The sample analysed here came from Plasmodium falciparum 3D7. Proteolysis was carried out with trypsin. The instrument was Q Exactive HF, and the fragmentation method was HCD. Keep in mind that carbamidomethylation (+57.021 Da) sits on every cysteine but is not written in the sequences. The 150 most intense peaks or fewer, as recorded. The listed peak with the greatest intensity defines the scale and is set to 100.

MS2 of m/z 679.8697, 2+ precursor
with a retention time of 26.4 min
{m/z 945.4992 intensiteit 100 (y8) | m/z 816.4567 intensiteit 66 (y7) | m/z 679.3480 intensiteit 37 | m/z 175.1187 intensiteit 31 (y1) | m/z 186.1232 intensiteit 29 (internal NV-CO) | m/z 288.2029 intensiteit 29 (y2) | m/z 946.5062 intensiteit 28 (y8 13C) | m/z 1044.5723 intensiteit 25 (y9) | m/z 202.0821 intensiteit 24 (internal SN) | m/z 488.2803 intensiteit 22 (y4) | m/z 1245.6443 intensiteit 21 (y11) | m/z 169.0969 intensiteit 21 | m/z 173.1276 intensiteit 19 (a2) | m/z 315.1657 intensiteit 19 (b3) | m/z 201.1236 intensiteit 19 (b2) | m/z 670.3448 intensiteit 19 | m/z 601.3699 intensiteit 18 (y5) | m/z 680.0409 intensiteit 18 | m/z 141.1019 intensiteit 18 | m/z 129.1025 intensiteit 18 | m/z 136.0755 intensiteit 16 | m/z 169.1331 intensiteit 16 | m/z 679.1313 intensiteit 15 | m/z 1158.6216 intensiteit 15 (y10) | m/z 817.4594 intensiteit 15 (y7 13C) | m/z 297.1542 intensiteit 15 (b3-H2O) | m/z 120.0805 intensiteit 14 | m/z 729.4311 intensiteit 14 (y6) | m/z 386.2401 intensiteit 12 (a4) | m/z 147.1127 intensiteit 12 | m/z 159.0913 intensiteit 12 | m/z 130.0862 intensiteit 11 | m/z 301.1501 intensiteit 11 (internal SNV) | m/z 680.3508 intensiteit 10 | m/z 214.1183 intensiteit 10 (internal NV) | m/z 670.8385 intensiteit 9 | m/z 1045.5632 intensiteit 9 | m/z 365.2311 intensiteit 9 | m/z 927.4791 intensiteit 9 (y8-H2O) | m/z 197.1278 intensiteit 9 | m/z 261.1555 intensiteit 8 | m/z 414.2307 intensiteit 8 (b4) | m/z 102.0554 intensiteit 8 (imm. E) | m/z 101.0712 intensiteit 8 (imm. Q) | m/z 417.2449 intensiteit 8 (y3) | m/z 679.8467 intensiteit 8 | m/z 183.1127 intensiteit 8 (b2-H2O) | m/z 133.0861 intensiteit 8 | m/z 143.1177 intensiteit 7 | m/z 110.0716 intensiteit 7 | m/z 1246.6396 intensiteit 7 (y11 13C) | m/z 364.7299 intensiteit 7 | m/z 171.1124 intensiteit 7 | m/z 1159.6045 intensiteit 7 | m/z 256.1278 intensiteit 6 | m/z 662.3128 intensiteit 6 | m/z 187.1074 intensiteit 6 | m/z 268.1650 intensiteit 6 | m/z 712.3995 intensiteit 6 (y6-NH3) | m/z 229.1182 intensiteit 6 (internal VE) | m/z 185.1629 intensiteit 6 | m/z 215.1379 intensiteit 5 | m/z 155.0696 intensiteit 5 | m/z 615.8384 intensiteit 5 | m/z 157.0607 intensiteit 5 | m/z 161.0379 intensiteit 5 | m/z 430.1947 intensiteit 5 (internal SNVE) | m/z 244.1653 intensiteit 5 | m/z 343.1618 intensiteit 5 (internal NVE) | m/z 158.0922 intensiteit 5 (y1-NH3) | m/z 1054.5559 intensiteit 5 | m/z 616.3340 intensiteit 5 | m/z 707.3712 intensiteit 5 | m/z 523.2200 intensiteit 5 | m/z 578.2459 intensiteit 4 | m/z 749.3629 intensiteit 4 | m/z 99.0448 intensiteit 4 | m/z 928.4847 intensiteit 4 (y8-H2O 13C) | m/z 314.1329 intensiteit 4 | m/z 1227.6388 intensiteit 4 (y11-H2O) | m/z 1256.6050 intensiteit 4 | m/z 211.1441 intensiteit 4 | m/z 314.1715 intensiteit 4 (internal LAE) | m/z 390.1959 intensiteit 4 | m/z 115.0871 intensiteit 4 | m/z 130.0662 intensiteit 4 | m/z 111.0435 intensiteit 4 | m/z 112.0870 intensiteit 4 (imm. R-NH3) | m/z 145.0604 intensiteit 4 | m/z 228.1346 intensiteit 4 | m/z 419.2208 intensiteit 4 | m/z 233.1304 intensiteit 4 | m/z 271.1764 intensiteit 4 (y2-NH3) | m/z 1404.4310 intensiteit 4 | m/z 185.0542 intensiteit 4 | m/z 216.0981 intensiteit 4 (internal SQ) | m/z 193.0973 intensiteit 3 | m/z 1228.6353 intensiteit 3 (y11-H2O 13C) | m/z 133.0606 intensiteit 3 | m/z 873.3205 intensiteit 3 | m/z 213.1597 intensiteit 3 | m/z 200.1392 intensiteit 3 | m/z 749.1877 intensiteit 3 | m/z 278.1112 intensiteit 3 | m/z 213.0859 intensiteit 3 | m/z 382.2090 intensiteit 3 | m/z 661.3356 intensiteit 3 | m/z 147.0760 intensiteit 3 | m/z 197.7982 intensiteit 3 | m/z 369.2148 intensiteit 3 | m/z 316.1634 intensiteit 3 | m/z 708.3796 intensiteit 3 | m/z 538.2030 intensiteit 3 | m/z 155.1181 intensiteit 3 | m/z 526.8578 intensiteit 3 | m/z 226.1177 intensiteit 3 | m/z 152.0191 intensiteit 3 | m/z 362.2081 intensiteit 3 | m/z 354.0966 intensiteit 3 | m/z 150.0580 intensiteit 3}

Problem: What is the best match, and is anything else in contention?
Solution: ISNVESQLAEIR (confidence 0.99)

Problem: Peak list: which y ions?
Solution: y1, y2, y3, y4, y5, y6, y7, y8, y9, y10 and y11.